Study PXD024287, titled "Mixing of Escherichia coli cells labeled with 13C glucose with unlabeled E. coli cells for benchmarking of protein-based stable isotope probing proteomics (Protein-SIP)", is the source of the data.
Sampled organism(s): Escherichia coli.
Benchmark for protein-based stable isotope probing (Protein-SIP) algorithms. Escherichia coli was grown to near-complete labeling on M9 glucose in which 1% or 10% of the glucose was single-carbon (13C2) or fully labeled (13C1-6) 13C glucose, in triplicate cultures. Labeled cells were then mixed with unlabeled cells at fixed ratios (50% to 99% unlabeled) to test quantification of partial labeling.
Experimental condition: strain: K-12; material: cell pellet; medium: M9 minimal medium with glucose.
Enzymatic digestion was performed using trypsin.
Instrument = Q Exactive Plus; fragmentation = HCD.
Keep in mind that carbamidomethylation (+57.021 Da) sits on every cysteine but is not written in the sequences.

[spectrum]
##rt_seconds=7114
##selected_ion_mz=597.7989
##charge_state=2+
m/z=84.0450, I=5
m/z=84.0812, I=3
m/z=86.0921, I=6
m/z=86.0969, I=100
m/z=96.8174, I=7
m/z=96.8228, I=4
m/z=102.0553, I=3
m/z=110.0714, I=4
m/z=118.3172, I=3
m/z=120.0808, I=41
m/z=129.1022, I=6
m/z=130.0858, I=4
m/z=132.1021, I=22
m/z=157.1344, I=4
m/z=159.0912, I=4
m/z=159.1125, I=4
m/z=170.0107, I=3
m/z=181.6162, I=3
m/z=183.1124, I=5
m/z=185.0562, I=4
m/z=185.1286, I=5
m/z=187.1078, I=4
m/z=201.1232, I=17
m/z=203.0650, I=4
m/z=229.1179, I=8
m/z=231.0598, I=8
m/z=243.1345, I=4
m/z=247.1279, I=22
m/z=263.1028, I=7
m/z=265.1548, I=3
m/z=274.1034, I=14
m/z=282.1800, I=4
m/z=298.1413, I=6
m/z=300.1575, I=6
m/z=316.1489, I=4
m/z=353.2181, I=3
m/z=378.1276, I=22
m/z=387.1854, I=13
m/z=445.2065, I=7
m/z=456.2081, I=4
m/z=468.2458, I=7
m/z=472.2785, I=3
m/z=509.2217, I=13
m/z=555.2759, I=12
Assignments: y1 +L 132.1021, y2 +D 247.1279, y4 +FD 509.2217, b2 +LS 201.1232, b3 +D 316.1489, b4 +A 387.1854, y2-H2O 229.1179, b2-H2O 183.1124, b3-H2O 298.1413, internal-AL-CO 157.1344, internal-SV-CO 159.1125, internal-SD-H2O 185.0562, internal-AL 185.1286, internal-SV 187.1078, internal-SD 203.0650, internal-DD 231.0598, internal-FD 263.1028, internal-SDA 274.1034, internal-FDD 378.1276, immonium L/I 86.0969, immonium F 120.0808
Likeliest peptide: LSDALSVFDDL
How sure: 99%
Lower-ranked matches: -
Error: +1.4 ppm | Matched intensity: 75% | Backbone bonds with an ion: 6 of 10 | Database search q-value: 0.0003 | Protein: DNA repair protein RadA (radA, P24554) | Position in protein: 450-460 | Protein's organism: Escherichia coli | Residues whose order the peaks leave open: L1-S2, L5-V7, F8-D9